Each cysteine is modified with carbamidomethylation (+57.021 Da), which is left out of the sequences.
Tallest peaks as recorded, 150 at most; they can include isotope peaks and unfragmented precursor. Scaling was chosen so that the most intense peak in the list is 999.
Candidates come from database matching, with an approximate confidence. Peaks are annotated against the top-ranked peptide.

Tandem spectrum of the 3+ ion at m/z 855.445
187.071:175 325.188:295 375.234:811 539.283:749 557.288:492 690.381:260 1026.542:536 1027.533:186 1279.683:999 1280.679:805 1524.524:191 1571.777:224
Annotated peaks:
m/z 187.071: b2
m/z 325.188: PVQ internal
m/z 375.234: y3
m/z 539.283: b5-H2O
m/z 557.288: b5
m/z 690.381: y6
m/z 1026.542: y9
m/z 1279.683: y12
m/z 1280.679: y12 isotope
Likeliest peptide: EGIKEPVQIGSM(ox)PGVAQHSLDSLR - fairly high
Chemical formula: C109H182N32O37S
Calculated mass: 2563.3064 Da
Explained intensity: 90%
Cleavages seen: 6 of 23
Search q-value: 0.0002
Observed mass: 2563.313 Da
Residues whose order the peaks leave open: E1-G2, I3-E5, P6-M12, P13-V15, A16-H18, S19-D21, S22-R24

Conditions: Sampled organism(s): Microbacterium sp. Experimental condition: strain: HG3. The digesting enzyme was trypsin. Acquisition instrument: Q Exactive HF.